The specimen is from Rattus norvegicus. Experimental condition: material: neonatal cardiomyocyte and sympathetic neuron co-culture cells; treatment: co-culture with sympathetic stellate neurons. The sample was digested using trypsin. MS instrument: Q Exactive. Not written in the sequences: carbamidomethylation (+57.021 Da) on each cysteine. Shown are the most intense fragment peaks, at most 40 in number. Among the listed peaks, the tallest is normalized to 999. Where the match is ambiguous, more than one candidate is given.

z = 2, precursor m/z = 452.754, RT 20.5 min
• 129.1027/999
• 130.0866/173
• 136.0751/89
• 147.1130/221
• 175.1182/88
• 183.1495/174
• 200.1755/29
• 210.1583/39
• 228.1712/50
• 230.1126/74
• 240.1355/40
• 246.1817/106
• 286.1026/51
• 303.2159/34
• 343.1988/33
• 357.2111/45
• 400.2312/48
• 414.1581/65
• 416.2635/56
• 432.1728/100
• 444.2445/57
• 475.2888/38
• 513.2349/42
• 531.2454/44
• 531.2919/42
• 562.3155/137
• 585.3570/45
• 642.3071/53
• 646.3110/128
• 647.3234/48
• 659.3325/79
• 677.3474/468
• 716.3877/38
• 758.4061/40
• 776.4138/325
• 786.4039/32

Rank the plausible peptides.
KVDSTQVK (0.90)

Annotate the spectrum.
129.1027 y1-H2O | 677.3474 y6 | 776.4138 y7 | 147.1130 y1 | 130.0866 y1-NH3 | 562.3155 y5 | 246.1817 y2 | 432.1728 int DSTQ | 659.3325 b6 | 230.1126 int TQ | 444.2445 precursor-NH3++ | 642.3071 b6-NH3 | 228.1712 b2 | 357.2111 y3-NH3 | 758.4061 b7 | 210.1583 b2-H2O | 475.2888 y4 | 343.1988 b3 | 200.1755 a2